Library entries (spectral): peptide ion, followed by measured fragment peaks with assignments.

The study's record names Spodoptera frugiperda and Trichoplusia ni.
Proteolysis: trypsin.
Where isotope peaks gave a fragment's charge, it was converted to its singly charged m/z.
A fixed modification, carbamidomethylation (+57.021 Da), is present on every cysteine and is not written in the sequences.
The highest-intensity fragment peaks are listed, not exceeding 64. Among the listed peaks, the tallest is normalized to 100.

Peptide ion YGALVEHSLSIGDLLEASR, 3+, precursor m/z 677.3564
(110.072, 20) (Imm-H)
(119.049, 5)
(120.081, 16)
(129.102, 9)
(136.076, 88) (Imm-Y)
(145.076, 6)
(146.060, 8)
(147.113, 6)
(148.076, 5)
(158.092, 5) (y1-NH3)
(173.128, 15) (internal SL-CO)
(174.055, 16)
(175.119, 23) (y1)
(183.055, 100)
(185.165, 24) (internal LV-CO)
(193.097, 9) (a2)
(199.180, 9)
(201.123, 28) (internal SL)
(213.160, 10) (internal LV)
(214.119, 5)
(221.092, 41) (b2)
(225.098, 5) (internal HS)
(229.118, 26) (internal VE)
(242.149, 8) (internal GAL)
(254.129, 29)
(267.109, 6) (internal EH)
(276.134, 5)
(282.123, 26)
(286.139, 13) (internal IGD)
(292.129, 26) (b3)
(294.148, 8)
(333.188, 24) (y3)
(339.144, 18)
(342.202, 13) (internal LVE)
(366.176, 6) (internal VEH)
(444.290, 11)
(462.231, 41) (y4)
(555.362, 19)
(567.252, 7)
(575.314, 42) (y5)
(674.381, 17)
(688.399, 28) (y6)
(701.393, 8)
(770.378, 6) (b7)
(787.468, 19)
(803.426, 15) (y7)
(860.446, 56) (y8)
(901.509, 11)
(902.494, 23)
(942.506, 5)
(952.484, 6) (b9-H2O)
(973.527, 9) (y9)
(1014.587, 7)
(1039.521, 14) (b10-H2O)
(1057.531, 11) (b10)
(1060.564, 21) (y10)
(1072.599, 31)
(1171.668, 24)
(1173.655, 8) (y11)
(1260.679, 17) (y12)
(1342.663, 8) (b13)
(1397.738, 6) (y13)
(1613.783, 5)
(1809.909, 8)
Confidence: 99%

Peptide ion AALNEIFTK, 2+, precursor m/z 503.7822
(110.072, 61)
(113.071, 6)
(115.087, 60) (a2)
(120.081, 100) (Imm-F)
(129.066, 8)
(129.102, 69) (y1-H2O)
(130.086, 45) (y1-NH3)
(131.118, 9)
(136.076, 58)
(143.082, 37) (b2)
(143.118, 10)
(147.113, 68) (y1)
(156.076, 7)
(157.134, 28)
(158.092, 9)
(159.077, 8)
(159.092, 11)
(173.129, 16)
(175.119, 57)
(183.055, 9)
(183.113, 20)
(183.149, 66)
(185.129, 15)
(185.165, 7)
(187.145, 9)
(197.129, 14)
(199.181, 23)
(200.139, 14)
(201.123, 21)
(211.108, 9)
(211.144, 35)
(215.139, 14)
(217.136, 14)
(227.175, 20)
(228.134, 26)
(229.117, 14)
(230.150, 13) (y2-H2O)
(233.165, 10)
(242.149, 7)
(243.133, 12)
(244.093, 26)
(248.161, 21) (y2)
(249.124, 8)
(249.160, 19)
(267.116, 19)
(277.155, 11)
(294.148, 8)
(326.171, 11)
(357.177, 36) (internal LNE)
(358.158, 7)
(377.221, 10) (y3-H2O)
(395.229, 43) (y3)
(425.246, 7)
(441.217, 7)
(456.721, 8)
(508.316, 15) (y4)
(619.354, 8)
(637.356, 14) (y5)
(685.363, 18)
(734.375, 18) (y6-NH3)
(751.397, 38) (y6)
(798.461, 15)
(847.453, 10) (y7-NH3)
(864.485, 15) (y7)
Confidence: 99%

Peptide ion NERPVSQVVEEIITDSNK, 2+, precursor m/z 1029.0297
(120.081, 7)
(129.102, 42) (y1-H2O)
(130.087, 10) (y1-NH3)
(136.076, 6)
(147.113, 19) (y1)
(173.129, 4)
(175.119, 9)
(197.129, 4) (internal PV)
(201.124, 3) (internal VE-CO)
(209.092, 6)
(215.139, 5) (internal IT)
(216.098, 11) (a2)
(217.081, 7) (internal TD)
(226.119, 13)
(229.118, 5) (internal VE)
(244.094, 5) (b2)
(244.129, 9) (y2-NH3)
(259.092, 8) (internal EE)
(261.156, 25) (y2)
(270.156, 17)
(313.150, 7)
(330.171, 3)
(331.160, 6) (y3-NH3)
(348.188, 42) (y3)
(358.160, 5) (internal VEE)
(359.135, 8)
(400.194, 18) (b3)
(419.141, 3)
(463.215, 20) (y4)
(472.224, 8)
(529.223, 3)
(547.234, 3) (y5-NH3)
(564.263, 38) (y5)
(596.314, 6) (b5)
(602.266, 5)
(677.347, 20) (y6)
(750.383, 3)
(790.429, 7) (y7)
(811.405, 16) (b7)
(882.481, 10) (a8)
(893.442, 3) (b8-NH3)
(910.474, 37) (b8)
(919.471, 4) (y8)
(981.545, 11) (a9)
(1009.541, 33) (b9)
(1011.447, 7)
(1021.520, 5)
(1048.514, 4) (y9)
(1104.565, 4)
(1138.589, 40) (b10)
(1239.638, 11) (a11)
(1250.614, 8)
(1267.629, 82) (b11)
(1352.721, 10) (a12)
(1380.703, 4)
(1380.715, 34) (b12)
(1465.800, 29) (a13)
(1493.794, 28) (b13)
(1550.818, 4)
(1657.856, 4) (y15)
(1709.872, 33) (b15)
(1797.899, 3)
(2040.036, 19)
(2057.055, 100) (prec)
Confidence: 99%

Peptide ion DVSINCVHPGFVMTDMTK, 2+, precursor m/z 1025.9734
(110.071, 21) (Imm-H)
(120.081, 6) (Imm-F)
(129.102, 23) (y1-H2O)
(130.086, 17) (y1-NH3)
(132.077, 4)
(136.076, 4)
(147.113, 28) (y1)
(173.128, 14) (internal SI-CO)
(187.107, 40) (a2)
(201.123, 9) (internal SI)
(215.102, 32) (b2)
(230.149, 9) (y2-H2O)
(235.119, 7) (internal HP)
(244.165, 9)
(248.160, 29) (y2)
(275.080, 13) (internal NC)
(283.140, 4)
(284.124, 34) (b3-H2O)
(297.156, 5) (internal SIN-H2O)
(302.133, 32) (b3)
(315.166, 9) (internal SIN)
(348.122, 9) (internal MTD)
(369.211, 5)
(373.223, 6)
(374.150, 7) (internal NCV)
(379.200, 24) (y3)
(384.188, 5)
(397.163, 5) (internal CVH)
(397.208, 17) (b4-H2O)
(401.218, 10) (internal PGFV)
(415.218, 5) (b4)
(494.229, 13) (y4)
(511.200, 5)
(529.260, 6) (b5)
(532.260, 6) (internal PGFVM)
(595.277, 21) (y5)
(598.284, 5)
(689.290, 12) (b6)
(711.323, 7)
(726.314, 17) (y6)
(748.331, 19)
(825.381, 8) (y7)
(867.382, 6)
(880.399, 5)
(885.391, 6)
(897.421, 9) (a8)
(908.399, 5) (b8-NH3)
(925.417, 23) (b8)
(972.449, 6) (y8)
(1029.472, 18) (y9)
(1108.516, 11) (y10-H2O)
(1126.526, 100) (y10)
(1226.556, 7) (b11)
(1245.575, 22) (y11-H2O)
(1258.526, 7)
(1263.584, 24) (y11)
(1325.625, 5) (b12)
(1362.647, 4) (y12)
(1458.661, 5)
(1522.683, 7) (y13)
(1636.726, 20) (y14)
(1672.740, 11) (b15)
(1836.842, 6) (y16)
(2050.938, 10) (prec)
Confidence: 99%

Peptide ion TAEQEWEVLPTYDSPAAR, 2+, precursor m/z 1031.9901
(120.081, 2)
(129.066, 3)
(136.076, 2) (Imm-Y)
(145.097, 5) (a2)
(147.076, 2)
(147.113, 2)
(159.092, 5) (Imm-W)
(173.092, 9) (b2)
(175.119, 11) (y1)
(201.087, 5) (internal AE)
(240.098, 12) (internal EQ-H2O)
(241.081, 3)
(258.108, 17) (internal EQ)
(272.172, 2)
(284.124, 3) (b3-H2O)
(298.119, 3) (internal EW-H2O)
(302.134, 7) (b3)
(316.129, 8) (internal EW)
(319.161, 3)
(329.147, 3) (internal AEQ)
(369.141, 4) (internal EQE-H2O)
(387.151, 4) (internal EQE)
(395.155, 2)
(397.219, 4) (y4-NH3)
(399.166, 2)
(413.165, 3) (b4-NH3)
(414.247, 8) (y4)
(415.198, 3) (internal WEV)
(427.161, 6) (internal EWE-H2O)
(430.192, 6) (b4)
(444.189, 2) (internal QEW)
(445.173, 4) (internal EWE)
(458.189, 3) (internal AEQE)
(477.199, 2) (internal PTYD)
(484.252, 2) (y5-NH3)
(501.278, 51) (y5)
(541.223, 6) (b5-H2O)
(555.220, 3)
(556.208, 4)
(559.236, 7) (b5)
(573.230, 3) (internal EQEW)
(599.244, 2)
(616.304, 3) (y6)
(700.298, 2)
(727.307, 3) (b6-H2O)
(728.293, 2) (b6-NH3)
(745.315, 4) (b6)
(779.367, 2) (y7)
(856.343, 4) (b7-H2O)
(874.359, 5) (b7)
(880.415, 3) (y8)
(955.408, 2) (b8-H2O)
(959.464, 2) (y9-H2O)
(960.447, 6) (y9-NH3)
(973.419, 2) (b8)
(977.469, 100) (y9)
(1001.504, 3)
(1072.534, 3) (y10-H2O)
(1090.553, 40) (y10)
(1189.623, 24) (y11)
(1300.646, 3) (y12-H2O)
(1318.665, 21) (y12)
(1504.745, 20) (y13)
(1633.793, 3) (y14)
Confidence: 99%

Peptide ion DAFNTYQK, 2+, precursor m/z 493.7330
(110.072, 11)
(120.081, 100) (Imm-F)
(129.066, 6)
(129.102, 22) (y1-H2O)
(130.087, 15) (y1-NH3)
(131.118, 7)
(136.076, 21) (Imm-Y)
(141.066, 13)
(147.113, 22) (y1)
(155.118, 4)
(158.045, 4)
(159.077, 66) (a2)
(175.072, 3)
(175.119, 23)
(181.061, 8)
(187.071, 18) (b2)
(187.108, 8)
(191.118, 5)
(207.111, 3)
(216.098, 7) (internal NT)
(217.098, 4)
(217.137, 5)
(218.150, 5)
(237.123, 4)
(239.150, 3)
(240.098, 4)
(240.135, 5)
(242.150, 3)
(257.161, 9) (y2-H2O)
(258.145, 19) (y2-NH3)
(260.197, 4)
(262.119, 11) (internal FN)
(275.171, 12) (y2)
(288.203, 13)
(292.130, 7) (internal YQ)
(312.180, 8)
(334.138, 4) (b3)
(345.156, 4) (internal FNT-H2O)
(361.151, 3)
(363.167, 6) (internal FNT)
(403.200, 3)
(419.197, 6)
(425.262, 6)
(436.220, 6) (y7++)
(438.235, 10) (y3)
(457.215, 3)
(468.206, 3)
(539.284, 11) (y4)
(548.256, 5)
(565.262, 4)
(566.266, 6)
(588.325, 5)
(636.299, 10) (y5-NH3)
(653.325, 16) (y5)
(672.392, 3)
(700.387, 5)
(702.368, 6)
(745.392, 5)
(756.462, 4)
(783.370, 5) (y6-NH3)
(800.392, 11) (y6)
(872.557, 22)
(970.560, 9)
(987.585, 40)
Confidence: 99%